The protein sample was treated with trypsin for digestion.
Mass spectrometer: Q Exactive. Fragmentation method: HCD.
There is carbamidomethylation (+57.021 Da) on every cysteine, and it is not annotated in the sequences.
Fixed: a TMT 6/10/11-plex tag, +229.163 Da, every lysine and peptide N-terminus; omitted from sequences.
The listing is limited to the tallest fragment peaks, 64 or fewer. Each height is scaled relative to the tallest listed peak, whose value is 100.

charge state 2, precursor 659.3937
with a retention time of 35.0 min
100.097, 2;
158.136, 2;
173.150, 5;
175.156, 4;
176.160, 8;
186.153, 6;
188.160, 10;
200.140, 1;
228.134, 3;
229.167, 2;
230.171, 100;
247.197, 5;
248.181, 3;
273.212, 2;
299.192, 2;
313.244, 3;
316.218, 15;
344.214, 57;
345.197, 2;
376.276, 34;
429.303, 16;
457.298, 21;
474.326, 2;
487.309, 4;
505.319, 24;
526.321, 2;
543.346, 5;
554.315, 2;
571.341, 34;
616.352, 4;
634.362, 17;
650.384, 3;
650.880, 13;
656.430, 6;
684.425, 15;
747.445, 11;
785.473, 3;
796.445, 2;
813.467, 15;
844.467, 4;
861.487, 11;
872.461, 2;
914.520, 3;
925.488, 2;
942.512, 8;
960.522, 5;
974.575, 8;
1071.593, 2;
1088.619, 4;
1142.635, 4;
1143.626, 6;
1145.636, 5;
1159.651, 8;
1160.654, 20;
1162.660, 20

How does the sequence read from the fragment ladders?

A neutral mass of 1316.773 Da follows from the precursor at m/z 659.3937 with charge 2+.

y series, C-terminal residue first, counted from water plus a proton (19.018):
y1 376.276: +357.258 = K(+229.16)
y2 505.319: +129.043 = E
y3 634.362: +129.043 = E
y4 747.445: +113.083 = L/I
y5 861.487: +114.042 = N
y6 974.575: +113.088 = L/I
Going from the last y ion to the whole peptide (MH+): 343.21 = N with the terminal +229.16

b ladder as read from the N-terminus, with a proton (1.007) as the base:
b1 344.214: +343.207 = N with the terminal +229.16
b2 457.298: +113.084 = L/I
b3 571.341: +114.043 = N
b4 684.425: +113.084 = L/I
b5 813.467: +129.042 = E
b6 942.512: +129.045 = E
What remains between the final b ion and the whole peptide (MH+, less water)? 357.26 = K(+229.16)

Matched peptide: NLNLEEK. Calculated mass: 1316.771 Da. These steps cannot tell L from I.

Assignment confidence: 99%
Annotated peaks: 200.140 -> int LN-28, 228.134 -> int LN, 230.171 -> intact tag, 316.218 -> a1, 344.214 -> b1, 376.276 -> y1, 429.303 -> a2, 457.298 -> b2, 487.309 -> y2-18, 505.319 -> y2, 543.346 -> a3, 554.315 -> b3-17, 571.341 -> b3, 616.352 -> y3-18, 634.362 -> y3, 650.384 -> prec-18^2+, 650.880 -> prec-17^2+, 656.430 -> a4, 684.425 -> b4, 747.445 -> y4, 785.473 -> a5, 796.445 -> b5-17, 813.467 -> b5, 844.467 -> y5-17, 861.487 -> y5, 914.520 -> a6, 925.488 -> b6-17, 942.512 -> b6, 974.575 -> y6